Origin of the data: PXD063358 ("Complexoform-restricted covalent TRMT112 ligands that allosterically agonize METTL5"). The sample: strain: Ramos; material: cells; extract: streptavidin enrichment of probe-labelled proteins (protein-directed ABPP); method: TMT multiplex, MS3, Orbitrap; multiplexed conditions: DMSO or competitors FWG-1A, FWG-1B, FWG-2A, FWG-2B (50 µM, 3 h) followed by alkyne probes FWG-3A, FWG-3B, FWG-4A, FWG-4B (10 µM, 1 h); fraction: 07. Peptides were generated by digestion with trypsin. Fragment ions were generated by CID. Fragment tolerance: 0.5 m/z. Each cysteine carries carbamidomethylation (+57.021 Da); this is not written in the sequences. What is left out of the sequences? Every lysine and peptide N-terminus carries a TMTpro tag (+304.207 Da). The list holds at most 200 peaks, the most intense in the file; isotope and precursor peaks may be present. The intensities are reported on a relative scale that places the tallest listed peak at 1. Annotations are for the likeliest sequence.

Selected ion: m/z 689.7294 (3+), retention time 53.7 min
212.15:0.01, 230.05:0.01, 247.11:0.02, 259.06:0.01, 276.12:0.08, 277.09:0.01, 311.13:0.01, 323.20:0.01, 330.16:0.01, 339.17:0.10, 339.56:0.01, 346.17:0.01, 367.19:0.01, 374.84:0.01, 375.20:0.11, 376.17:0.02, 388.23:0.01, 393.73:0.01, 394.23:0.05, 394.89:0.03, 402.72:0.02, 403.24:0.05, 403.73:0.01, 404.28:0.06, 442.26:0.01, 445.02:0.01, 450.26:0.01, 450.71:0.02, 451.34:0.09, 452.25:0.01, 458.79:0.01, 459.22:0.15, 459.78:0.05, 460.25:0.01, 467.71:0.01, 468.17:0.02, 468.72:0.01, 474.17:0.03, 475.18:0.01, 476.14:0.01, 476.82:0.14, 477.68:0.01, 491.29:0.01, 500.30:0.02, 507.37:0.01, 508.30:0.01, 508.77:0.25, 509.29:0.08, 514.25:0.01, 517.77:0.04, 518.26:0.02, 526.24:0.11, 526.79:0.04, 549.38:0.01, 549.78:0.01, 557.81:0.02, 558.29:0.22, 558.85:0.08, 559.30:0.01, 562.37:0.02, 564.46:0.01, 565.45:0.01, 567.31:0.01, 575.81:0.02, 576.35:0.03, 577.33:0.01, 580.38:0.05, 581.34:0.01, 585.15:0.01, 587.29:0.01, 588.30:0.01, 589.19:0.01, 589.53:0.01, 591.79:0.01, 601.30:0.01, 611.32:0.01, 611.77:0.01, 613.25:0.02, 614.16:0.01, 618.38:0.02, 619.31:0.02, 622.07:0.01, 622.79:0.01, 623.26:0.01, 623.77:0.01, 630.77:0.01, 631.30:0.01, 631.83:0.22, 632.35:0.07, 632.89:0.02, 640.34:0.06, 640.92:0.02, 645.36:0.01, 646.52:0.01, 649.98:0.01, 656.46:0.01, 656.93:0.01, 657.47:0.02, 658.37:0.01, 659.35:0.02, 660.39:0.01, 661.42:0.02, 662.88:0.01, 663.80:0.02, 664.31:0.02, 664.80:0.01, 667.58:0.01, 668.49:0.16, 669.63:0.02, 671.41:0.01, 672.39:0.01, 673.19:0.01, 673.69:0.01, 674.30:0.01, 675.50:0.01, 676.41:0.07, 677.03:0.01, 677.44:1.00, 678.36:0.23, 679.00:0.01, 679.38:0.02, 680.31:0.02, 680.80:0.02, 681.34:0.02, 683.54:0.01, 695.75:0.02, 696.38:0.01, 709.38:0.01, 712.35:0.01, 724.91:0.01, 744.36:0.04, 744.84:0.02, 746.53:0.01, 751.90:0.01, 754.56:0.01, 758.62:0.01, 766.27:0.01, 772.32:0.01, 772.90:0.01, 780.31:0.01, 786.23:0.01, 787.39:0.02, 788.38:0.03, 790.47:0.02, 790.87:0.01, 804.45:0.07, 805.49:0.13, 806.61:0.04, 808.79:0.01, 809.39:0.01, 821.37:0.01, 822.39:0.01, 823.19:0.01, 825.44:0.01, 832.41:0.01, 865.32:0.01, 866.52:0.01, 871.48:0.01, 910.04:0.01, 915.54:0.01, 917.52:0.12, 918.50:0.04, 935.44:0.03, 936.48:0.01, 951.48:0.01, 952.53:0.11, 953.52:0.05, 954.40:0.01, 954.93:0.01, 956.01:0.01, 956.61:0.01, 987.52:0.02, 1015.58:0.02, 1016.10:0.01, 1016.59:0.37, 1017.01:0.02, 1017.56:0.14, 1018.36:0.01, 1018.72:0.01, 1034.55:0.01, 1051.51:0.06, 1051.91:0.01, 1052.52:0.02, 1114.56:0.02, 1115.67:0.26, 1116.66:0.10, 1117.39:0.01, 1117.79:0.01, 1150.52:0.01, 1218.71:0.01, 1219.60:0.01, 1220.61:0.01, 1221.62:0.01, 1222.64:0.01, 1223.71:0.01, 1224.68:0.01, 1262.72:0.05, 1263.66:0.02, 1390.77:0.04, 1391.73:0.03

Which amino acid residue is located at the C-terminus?
K, that is, lysine.

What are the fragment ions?
y3(2+) or b4(2+) at 339.17, b1 at 404.28, y1 at 451.34, y1+i at 452.25, b6(2+) at 459.22, y5(2+) at 476.82, b7(2+) at 508.77, y6(2+) at 526.24, b8(2+) at 558.29, y7(2+) at 575.81, y2 at 580.38, y2+i at 581.34, b3 at 619.31, b9(2+) at 631.83, b4 at 676.41, y3 at 677.44, y3+i at 678.36, b11(2+) at 744.36, b5 at 804.45, y4 at 805.49, y4+i at 806.61, b6 at 917.52, b6+i at 918.50, y5 at 952.53, y5+i at 953.52, b7 at 1016.59, y6 at 1051.51, b8 at 1115.67, b8+i at 1116.66, b9 at 1262.72, b10 at 1390.77

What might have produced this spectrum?
VSQGQLVVM(ox)QPEK [very strong]

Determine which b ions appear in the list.
b1, b3, b4, b5, b6, b7, b8, b9, b10 and b11.